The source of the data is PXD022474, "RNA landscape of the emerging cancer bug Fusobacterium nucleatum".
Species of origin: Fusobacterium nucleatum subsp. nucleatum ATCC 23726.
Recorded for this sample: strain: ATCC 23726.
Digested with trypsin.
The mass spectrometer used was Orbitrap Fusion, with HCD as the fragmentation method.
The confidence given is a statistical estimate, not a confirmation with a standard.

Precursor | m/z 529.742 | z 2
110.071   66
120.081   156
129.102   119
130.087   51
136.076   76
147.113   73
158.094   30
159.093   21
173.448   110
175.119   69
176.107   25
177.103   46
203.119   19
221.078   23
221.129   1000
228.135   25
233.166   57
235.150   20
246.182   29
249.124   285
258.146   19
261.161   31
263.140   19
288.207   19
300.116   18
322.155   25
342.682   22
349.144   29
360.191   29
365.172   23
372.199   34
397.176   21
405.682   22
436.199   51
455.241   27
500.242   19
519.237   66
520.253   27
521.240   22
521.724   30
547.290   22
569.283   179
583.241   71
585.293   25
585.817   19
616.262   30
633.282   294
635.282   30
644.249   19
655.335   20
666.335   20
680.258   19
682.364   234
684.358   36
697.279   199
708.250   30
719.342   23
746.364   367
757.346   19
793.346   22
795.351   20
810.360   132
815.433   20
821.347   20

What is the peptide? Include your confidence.
TFLNM[+15.9949]NM[+15.9949]R (very strong)

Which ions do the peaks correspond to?
imm. F at 120.081; y1-NH3 at 158.094; y1 at 175.119; a2 at 221.129; int(LN) at 228.135; int(FL-CO) at 233.166; b2 at 249.124; int(FL) at 261.161; y2 at 322.155; y5 2+ at 349.144; y3-CH4SO at 372.199; y6-NH3 2+ at 397.176; y6 2+ at 405.682; y3 at 436.199; y4-CH4SO at 519.237; y4 at 583.241; y5-CH4SO at 633.282; y5-NH3 at 680.258; y5 at 697.279; y6-CH4SO at 746.364; y6-NH3 at 793.346; y6 at 810.360

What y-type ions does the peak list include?
y1, y2, y3, y4, y5 and y6.

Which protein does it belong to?
Nicotinate-nucleotide--dimethylbenzimidazole phosphoribosyltransferase (cobT, Q8RF14), residues 311 to 318.